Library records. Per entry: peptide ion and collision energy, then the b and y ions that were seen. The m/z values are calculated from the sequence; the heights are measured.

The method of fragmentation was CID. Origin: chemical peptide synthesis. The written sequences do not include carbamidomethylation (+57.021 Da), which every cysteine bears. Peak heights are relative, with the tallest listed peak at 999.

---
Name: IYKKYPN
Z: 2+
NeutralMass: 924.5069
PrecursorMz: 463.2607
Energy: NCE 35
mz_array: [230.114, 277.155, 325.187, 348.708, 393.177, 397.234, 405.250, 406.719, 521.272, 533.345, 649.367, 696.408, 812.430]
intensity_array: [100, 250, 140, 20, 70, 90, 10, 679, 220, 50, 999, 100, 120]
assignment: ["y(2)", "b(2)", "y(5)++", "b(5)++", "y(3)", "b(6)++", "b(3)", "y(6)++", "y(4)", "b(4)", "y(5)", "b(5)", "y(6)"]

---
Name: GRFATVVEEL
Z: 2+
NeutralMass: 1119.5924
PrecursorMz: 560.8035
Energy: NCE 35
mz_array: [261.145, 366.214, 390.187, 430.735, 432.235, 489.255, 495.256, 532.293, 533.283, 588.324, 632.352, 689.372, 731.420, 860.462, 907.477, 989.505]
intensity_array: [80, 20, 160, 110, 50, 180, 999, 10, 70, 40, 270, 30, 470, 350, 10, 130]
assignment: ["y(2)", "b(7)++", "y(3)", "b(8)++", "b(4)", "y(4)", "b(9)++", "y(9)++", "b(5)", "y(5)", "b(6)", "y(6)", "b(7)", "b(8)", "y(8)", "b(9)"]

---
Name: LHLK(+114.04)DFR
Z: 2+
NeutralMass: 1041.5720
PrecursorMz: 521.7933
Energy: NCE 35
mz_array: [175.119, 251.150, 322.187, 364.234, 437.214, 465.251, 606.372, 679.352, 721.399, 792.436, 868.468]
intensity_array: [20, 260, 999, 140, 50, 290, 40, 150, 809, 440, 20]
assignment: ["y(1)", "b(2)", "y(2)", "b(3)", "y(3)", "y(6)++", "b(4)", "y(4)", "b(5)", "y(5)", "b(6)"]

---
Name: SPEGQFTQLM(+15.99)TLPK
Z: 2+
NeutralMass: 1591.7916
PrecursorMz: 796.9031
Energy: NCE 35
mz_array: [244.166, 314.135, 357.250, 371.156, 458.297, 499.215, 605.333, 611.829, 640.339, 646.283, 704.861, 718.417, 747.331, 753.387, 846.475, 875.389, 947.523, 988.473, 1094.591, 1135.509, 1222.650, 1236.557, 1279.672, 1349.641, 1408.714, 1446.693]
intensity_array: [301, 127, 127, 48, 190, 254, 333, 63, 32, 301, 111, 412, 143, 333, 380, 143, 967, 159, 999, 127, 174, 111, 444, 650, 111, 32]
assignment: ["y(2)", "b(3)", "y(3)", "b(4)", "y(4)", "b(5)", "y(5)", "y(10)++", "y(11)++", "b(6)", "y(12)++", "y(6)", "b(7)", "y(13)++", "y(7)", "b(8)", "y(8)", "b(9)", "y(9)", "b(10)", "y(10)", "b(11)", "y(11)", "b(12)", "y(12)", "b(13)"]

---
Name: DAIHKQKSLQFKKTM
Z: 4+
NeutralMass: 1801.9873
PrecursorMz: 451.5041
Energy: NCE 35
mz_array: [150.058, 187.071, 190.104, 251.106, 254.152, 327.686, 379.201, 391.715, 411.235, 413.569, 432.907, 437.214, 456.267, 491.773, 501.954, 507.296, 511.293, 518.303, 539.648, 551.986, 555.821, 563.327, 565.309, 575.322, 619.850, 654.364, 683.897, 712.904, 776.952]
intensity_array: [11, 57, 11, 57, 11, 11, 34, 11, 57, 23, 23, 34, 102, 57, 874, 45, 23, 216, 999, 318, 79, 102, 23, 23, 34, 34, 91, 23, 23]
assignment: ["y(1)", "b(2)", "y(3)++", "y(2)", "y(4)++", "y(5)++", "y(3)", "y(6)++", "b(7)++", "y(10)+++", "b(11)+++", "b(4)", "y(11)+++", "y(8)++", "y(12)+++", "y(4)", "b(9)++", "b(13)+++", "y(13)+++", "b(14)+++", "y(9)++", "y(14)+++", "b(5)", "b(10)++", "y(10)++", "y(5)", "y(11)++", "b(12)++", "b(13)++"]

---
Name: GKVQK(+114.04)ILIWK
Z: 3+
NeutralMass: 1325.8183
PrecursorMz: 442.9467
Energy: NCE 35
mz_array: [147.113, 186.124, 280.184, 285.192, 328.198, 333.192, 336.726, 384.740, 413.251, 446.276, 457.795, 497.824, 521.824, 559.360, 571.358, 590.864, 635.406, 655.389, 672.444, 768.473, 881.557]
intensity_array: [60, 120, 60, 50, 240, 310, 50, 380, 390, 20, 300, 120, 60, 999, 230, 140, 20, 110, 260, 90, 20]
assignment: ["y(1)", "b(2)", "y(4)++", "b(3)", "b(5)++", "y(2)", "y(5)++", "b(6)++", "b(4)", "y(3)", "y(6)++", "b(8)++", "y(7)++", "y(4)", "y(8)++", "b(9)++", "y(9)++", "b(5)", "y(5)", "b(6)", "b(7)"]

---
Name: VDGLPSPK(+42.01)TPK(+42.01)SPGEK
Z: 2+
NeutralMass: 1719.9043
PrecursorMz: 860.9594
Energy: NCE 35
mz_array: [272.124, 385.208, 430.230, 517.262, 569.293, 576.817, 668.859, 725.401, 753.912, 784.420, 836.451, 885.468, 937.499, 1152.626, 1204.657, 1239.658, 1291.689, 1336.711, 1574.806]
intensity_array: [20, 40, 80, 60, 30, 230, 999, 20, 70, 240, 40, 100, 90, 240, 60, 40, 80, 290, 10]
assignment: ["b(3)", "b(4)", "y(4)", "y(5)", "b(6)", "y(10)++", "y(12)++", "y(13)++", "y(14)++", "y(7)", "b(8)", "y(8)", "b(9)", "y(10)", "b(11)", "y(11)", "b(12)", "y(12)", "b(15)"]

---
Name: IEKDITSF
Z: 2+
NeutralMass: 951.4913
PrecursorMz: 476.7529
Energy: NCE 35
mz_array: [166.086, 243.134, 253.118, 354.166, 371.229, 394.213, 420.211, 467.250, 486.256, 582.277, 599.340, 700.388, 710.372, 787.420, 839.415]
intensity_array: [260, 340, 360, 140, 70, 90, 350, 430, 30, 50, 230, 410, 999, 360, 230]
assignment: ["y(1)", "b(2)", "y(2)", "y(3)", "b(3)", "b(7)++", "y(7)++", "y(4)", "b(4)", "y(5)", "b(5)", "b(6)", "y(6)", "b(7)", "y(7)"]

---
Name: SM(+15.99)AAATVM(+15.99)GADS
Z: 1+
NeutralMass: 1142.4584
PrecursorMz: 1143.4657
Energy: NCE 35
mz_array: [448.186, 496.171, 549.234, 595.239, 648.302, 696.287, 767.324, 795.338, 838.361, 852.359, 909.398, 923.396, 1038.423, 1056.434]
intensity_array: [50, 140, 30, 170, 210, 210, 200, 260, 160, 100, 180, 340, 999, 30]
assignment: ["b(5)", "y(5)", "b(6)", "y(6)", "b(7)", "y(7)", "y(8)", "b(8)", "y(9)", "b(9)", "y(10)", "b(10)", "b(11)", "y(11)"]

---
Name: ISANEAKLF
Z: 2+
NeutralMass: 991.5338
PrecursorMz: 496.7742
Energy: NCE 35
mz_array: [166.086, 201.123, 239.655, 279.170, 357.693, 386.203, 396.716, 407.265, 414.235, 440.232, 478.302, 515.246, 586.283, 607.345, 714.378, 721.388, 792.425, 827.462, 879.457]
intensity_array: [379, 327, 34, 310, 138, 69, 190, 276, 86, 310, 982, 121, 121, 155, 396, 362, 758, 999, 637]
assignment: ["y(1)", "b(2)", "y(4)++", "y(2)", "b(7)++", "b(4)", "y(7)++", "y(3)", "b(8)++", "y(8)++", "y(4)", "b(5)", "b(6)", "y(5)", "b(7)", "y(6)", "y(7)", "b(8)", "y(8)"]